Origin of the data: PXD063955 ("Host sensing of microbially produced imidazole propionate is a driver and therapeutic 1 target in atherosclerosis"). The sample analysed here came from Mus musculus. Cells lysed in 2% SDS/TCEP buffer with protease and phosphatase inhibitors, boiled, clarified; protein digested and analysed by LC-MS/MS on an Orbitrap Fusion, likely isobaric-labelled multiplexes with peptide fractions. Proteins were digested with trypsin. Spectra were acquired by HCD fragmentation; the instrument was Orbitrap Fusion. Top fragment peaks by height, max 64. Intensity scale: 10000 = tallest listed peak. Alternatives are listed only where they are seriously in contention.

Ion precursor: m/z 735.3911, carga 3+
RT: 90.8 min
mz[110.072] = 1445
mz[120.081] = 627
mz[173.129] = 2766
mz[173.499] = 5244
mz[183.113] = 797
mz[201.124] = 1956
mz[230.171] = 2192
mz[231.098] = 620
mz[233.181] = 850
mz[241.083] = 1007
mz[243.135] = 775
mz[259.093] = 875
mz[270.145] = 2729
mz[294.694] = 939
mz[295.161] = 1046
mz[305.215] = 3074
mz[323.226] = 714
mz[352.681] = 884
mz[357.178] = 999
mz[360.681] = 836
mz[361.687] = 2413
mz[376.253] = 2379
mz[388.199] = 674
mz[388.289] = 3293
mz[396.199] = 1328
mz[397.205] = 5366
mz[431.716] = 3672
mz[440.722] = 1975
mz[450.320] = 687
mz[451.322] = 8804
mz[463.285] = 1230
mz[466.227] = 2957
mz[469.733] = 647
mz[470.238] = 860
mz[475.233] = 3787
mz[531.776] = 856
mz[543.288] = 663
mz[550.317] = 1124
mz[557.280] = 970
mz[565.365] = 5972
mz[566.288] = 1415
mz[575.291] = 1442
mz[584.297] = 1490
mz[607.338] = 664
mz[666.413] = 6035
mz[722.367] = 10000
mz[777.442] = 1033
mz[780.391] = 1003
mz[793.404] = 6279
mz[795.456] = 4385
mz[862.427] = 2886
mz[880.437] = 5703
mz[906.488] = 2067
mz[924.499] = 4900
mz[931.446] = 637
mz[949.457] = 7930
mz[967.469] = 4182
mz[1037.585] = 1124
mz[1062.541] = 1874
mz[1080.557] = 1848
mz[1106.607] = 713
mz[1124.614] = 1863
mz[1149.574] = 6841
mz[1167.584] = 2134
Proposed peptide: (tmtpro)-ASSGDASSLSIEETNK(tmtpro)
ID confidence: firm
Next best: none close
Precursor error: +2.2 ppm
Matched intensity: 66%
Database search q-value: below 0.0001
Source protein: U4/U6.U5 tri-snRNP-associated protein 1 (Sart1, Q9Z315)
Location: 110-125
Protein's organism: Mus musculus
Explained peaks:
mz[110.072] = 1445 = unknown
mz[120.081] = 627 = unknown
mz[173.129] = 2766 = internal SL-CO
mz[173.499] = 5244 = unknown
mz[183.113] = 797 = internal SL-H2O
mz[201.124] = 1956 = internal SL
mz[230.171] = 2192 = unknown
mz[231.098] = 620 = internal ET
mz[233.181] = 850 = unknown
mz[241.083] = 1007 = internal EE-H2O
mz[243.135] = 775 = internal IE
mz[259.093] = 875 = internal EE
mz[270.145] = 2729 = unknown
mz[294.694] = 939 = unknown
mz[295.161] = 1046 = unknown
mz[305.215] = 3074 = intact tag
mz[323.226] = 714 = unknown
mz[352.681] = 884 = unknown
mz[357.178] = 999 = unknown
mz[360.681] = 836 = unknown
mz[361.687] = 2413 = unknown
mz[376.253] = 2379 = b1
mz[388.199] = 674 = unknown
mz[388.289] = 3293 = unknown
mz[396.199] = 1328 = unknown
mz[397.205] = 5366 = unknown
mz[431.716] = 3672 = unknown
mz[440.722] = 1975 = unknown
mz[450.320] = 687 = unknown
mz[451.322] = 8804 = y1
mz[463.285] = 1230 = b2
mz[466.227] = 2957 = unknown
mz[469.733] = 647 = unknown
mz[470.238] = 860 = unknown
mz[475.233] = 3787 = unknown
mz[531.776] = 856 = unknown
mz[543.288] = 663 = unknown
mz[550.317] = 1124 = b3
mz[557.280] = 970 = unknown
mz[565.365] = 5972 = y2
mz[566.288] = 1415 = unknown
mz[575.291] = 1442 = unknown
mz[584.297] = 1490 = unknown
mz[607.338] = 664 = b4
mz[666.413] = 6035 = y3
mz[722.367] = 10000 = b5
mz[777.442] = 1033 = y4-H2O
mz[780.391] = 1003 = unknown
mz[793.404] = 6279 = b6
mz[795.456] = 4385 = y4
mz[862.427] = 2886 = b7-H2O
mz[880.437] = 5703 = b7
mz[906.488] = 2067 = y5-H2O
mz[924.499] = 4900 = y5
mz[931.446] = 637 = unknown
mz[949.457] = 7930 = b8-H2O
mz[967.469] = 4182 = b8
mz[1037.585] = 1124 = y6
mz[1062.541] = 1874 = b9-H2O
mz[1080.557] = 1848 = b9
mz[1106.607] = 713 = y7-H2O
mz[1124.614] = 1863 = y7
mz[1149.574] = 6841 = b10-H2O
mz[1167.584] = 2134 = b10